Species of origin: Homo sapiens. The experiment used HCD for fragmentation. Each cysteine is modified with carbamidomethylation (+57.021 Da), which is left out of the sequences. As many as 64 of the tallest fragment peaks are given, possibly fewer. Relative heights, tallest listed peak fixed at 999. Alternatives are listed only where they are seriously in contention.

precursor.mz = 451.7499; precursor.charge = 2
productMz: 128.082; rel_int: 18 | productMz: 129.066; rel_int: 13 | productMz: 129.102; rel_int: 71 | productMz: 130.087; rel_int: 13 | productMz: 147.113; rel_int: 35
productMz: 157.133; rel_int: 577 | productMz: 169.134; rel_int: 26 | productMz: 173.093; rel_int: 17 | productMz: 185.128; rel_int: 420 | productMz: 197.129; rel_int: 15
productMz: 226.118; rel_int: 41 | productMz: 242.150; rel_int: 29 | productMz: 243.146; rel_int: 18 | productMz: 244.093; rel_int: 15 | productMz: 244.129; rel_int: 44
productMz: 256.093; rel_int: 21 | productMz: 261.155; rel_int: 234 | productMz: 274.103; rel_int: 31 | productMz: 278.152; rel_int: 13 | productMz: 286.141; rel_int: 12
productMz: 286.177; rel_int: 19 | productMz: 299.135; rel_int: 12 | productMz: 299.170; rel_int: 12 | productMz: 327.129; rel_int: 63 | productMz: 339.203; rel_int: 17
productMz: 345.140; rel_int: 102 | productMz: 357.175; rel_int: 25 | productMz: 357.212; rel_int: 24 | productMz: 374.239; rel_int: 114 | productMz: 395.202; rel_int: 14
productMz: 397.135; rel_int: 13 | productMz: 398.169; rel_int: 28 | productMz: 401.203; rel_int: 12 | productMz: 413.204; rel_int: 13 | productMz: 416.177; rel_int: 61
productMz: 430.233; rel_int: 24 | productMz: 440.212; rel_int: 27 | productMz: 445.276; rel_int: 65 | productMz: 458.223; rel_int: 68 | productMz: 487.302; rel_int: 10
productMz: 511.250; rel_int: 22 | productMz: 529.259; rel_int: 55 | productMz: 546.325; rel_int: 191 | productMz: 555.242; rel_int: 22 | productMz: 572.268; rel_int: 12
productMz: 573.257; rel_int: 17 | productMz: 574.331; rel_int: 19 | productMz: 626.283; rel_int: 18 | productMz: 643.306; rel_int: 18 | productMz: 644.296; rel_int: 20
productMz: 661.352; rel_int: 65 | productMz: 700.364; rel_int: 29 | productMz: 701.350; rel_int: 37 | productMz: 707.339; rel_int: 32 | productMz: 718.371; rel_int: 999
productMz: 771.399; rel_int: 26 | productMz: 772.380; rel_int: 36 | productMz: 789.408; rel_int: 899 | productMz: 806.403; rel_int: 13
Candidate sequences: {"IAGDTALNK": 0.99}
PTMs: none
Formula: C38H67N11O14
Matched intensity: 89%
Bonds covered: 8 of 8
Species: Homo sapiens
Observed mass: 901.485 Da
Order not fixed by the main ion series: none
Peak annotations: 718.371 y7 | 789.408 y8 | 157.133 a2 | 185.128 b2 | 261.155 y2 | 546.325 y5 | 374.239 y3 | 345.140 internal-AGDT | 129.102 y1-H2O | 458.223 b5 | 445.276 y4 | 661.352 y6 | 529.259 b6 | 244.129 y2-NH3 | 701.350 y7-NH3 | 772.380 y8-NH3 | 147.113 y1 | 274.103 internal-GDT | 700.364 y7-H2O | 242.150 b3 | 440.212 b5-H2O | 771.399 y8-H2O | 357.175 b4 | 357.212 y3-NH3 | 511.250 b6-H2O | 256.093 internal-GDT-H2O | 286.177 internal-TAL | 243.146 y2-H2O | 173.093 internal-TA | 244.093 internal-AGD | 129.066 internal-AG | 130.087 y1-NH3 | 401.203 internal-DTAL | 299.170 internal-ALN